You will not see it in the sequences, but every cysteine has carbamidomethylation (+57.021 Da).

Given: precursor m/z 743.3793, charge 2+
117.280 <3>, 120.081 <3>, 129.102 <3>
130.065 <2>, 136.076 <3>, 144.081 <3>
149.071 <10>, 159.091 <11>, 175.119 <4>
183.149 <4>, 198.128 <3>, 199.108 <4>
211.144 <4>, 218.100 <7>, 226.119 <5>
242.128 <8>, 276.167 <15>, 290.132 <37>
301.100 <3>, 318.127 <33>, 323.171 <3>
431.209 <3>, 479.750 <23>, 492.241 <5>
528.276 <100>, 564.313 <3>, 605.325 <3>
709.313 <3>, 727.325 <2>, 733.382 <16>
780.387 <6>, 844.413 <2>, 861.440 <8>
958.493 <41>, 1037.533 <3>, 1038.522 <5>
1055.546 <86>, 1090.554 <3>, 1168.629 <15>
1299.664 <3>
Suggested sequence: WMLPPQGAISETR (99%)
PTMs: none; Error: -0.4 ppm; Cleavages seen: 10 of 12; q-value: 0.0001; Source protein: D-glutamate cyclase, mitochondrial (DGLUCY, Q7Z3D6); Taxon: Homo sapiens
Assignments: 175.12 is y1 | 276.17 is y2 | 492.24 is y4 | 605.33 is y5 | 733.38 is y7 | 861.44 is y8 | 958.49 is y9 | 479.75 is y9++ | 1055.55 is y10 | 528.28 is y10++ | 1168.63 is y11 | 1299.66 is y12 | 318.13 is b2 | 431.21 is b3 | 844.41 is y8-NH3 | 1037.53 is y10-H2O | 1038.52 is y10-NH3 | 290.13 is a2 | 183.15 is internal LP-CO | 211.14 is internal LP | 226.12 is internal PQ | 323.17 is internal PPQ | 564.31 is internal PPQGAI | 159.09 is imm(W)

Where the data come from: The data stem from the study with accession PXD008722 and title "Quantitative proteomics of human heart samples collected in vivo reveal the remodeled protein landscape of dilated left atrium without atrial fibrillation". Derived from Homo sapiens. Conditions of this sample: material: right atrium biopsy; clinical group: mitral valve regurgitation; fraction: 4. Digestion protease: trypsin. The measurements used Q Exactive as the mass spectrometer and HCD for fragmentation.